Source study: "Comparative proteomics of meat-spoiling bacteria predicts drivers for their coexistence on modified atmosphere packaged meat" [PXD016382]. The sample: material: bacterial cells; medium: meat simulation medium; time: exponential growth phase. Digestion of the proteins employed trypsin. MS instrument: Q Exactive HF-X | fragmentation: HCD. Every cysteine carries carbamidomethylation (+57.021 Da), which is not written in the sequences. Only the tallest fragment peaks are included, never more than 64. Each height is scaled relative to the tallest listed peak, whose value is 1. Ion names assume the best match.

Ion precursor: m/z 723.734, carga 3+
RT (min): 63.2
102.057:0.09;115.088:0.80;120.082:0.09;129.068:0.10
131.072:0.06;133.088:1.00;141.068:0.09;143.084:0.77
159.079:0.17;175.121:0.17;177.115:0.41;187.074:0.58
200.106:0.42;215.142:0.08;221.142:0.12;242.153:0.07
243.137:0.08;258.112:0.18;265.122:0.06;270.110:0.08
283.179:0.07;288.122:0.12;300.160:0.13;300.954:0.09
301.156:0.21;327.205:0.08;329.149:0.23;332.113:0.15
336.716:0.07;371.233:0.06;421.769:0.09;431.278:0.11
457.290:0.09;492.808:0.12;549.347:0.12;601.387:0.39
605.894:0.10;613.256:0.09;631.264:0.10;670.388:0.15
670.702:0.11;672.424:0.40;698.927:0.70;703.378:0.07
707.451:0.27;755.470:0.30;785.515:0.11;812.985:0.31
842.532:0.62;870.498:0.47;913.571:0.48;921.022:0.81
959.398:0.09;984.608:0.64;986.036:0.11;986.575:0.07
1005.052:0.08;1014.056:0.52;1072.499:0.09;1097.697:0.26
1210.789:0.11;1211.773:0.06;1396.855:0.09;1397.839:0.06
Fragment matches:
ion	m/z
y1 +R	175.121
y3 +QK	431.278
y5 +GI	601.387
y6 +A	672.424
y6++	336.716
y7 +L	785.515
y8 +G	842.532
y8++	421.769
y9 +A	913.571
y9++	457.290
y10 +A	984.608
y10++	492.808
y11 +L	1097.697
y11++	549.347
y12 +L	1210.789
y12++	605.894
y14 +GE	1396.855
y14++	698.927
y15++ +L	755.470
y16++ +D	812.985
y17++ +D	870.498
y18++ +T	921.022
y20++ +GE	1014.056
b2 +AA	143.084
b3 +G	200.106
b4 +E	329.149
b11	1072.499
y20-H2O++	1005.052
a2	115.088
a4	301.156
internal-AG	129.068
internal-GE-CO	159.079
internal-GE	187.074
internal-EL-CO	215.142
internal-IQ	242.153
internal-EL	243.137
internal-AGE	258.112
internal-GET-H2O	270.110
internal-GET	288.122
internal-LGE	300.160
internal-TDD	332.113
E immonium	102.057
Candidates:
#1 AAGETDDLGELLAAGLAGIQKR [99%]
Modifications: none
Elemental formula: C92H157N27O33
Share of listed intensity explained: 78%
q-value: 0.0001
Species: Carnobacterium divergens
Precursor neutral mass: 2168.180 Da
Order not fixed by the main ion series: G9-E10, G18-I19, Q20-K21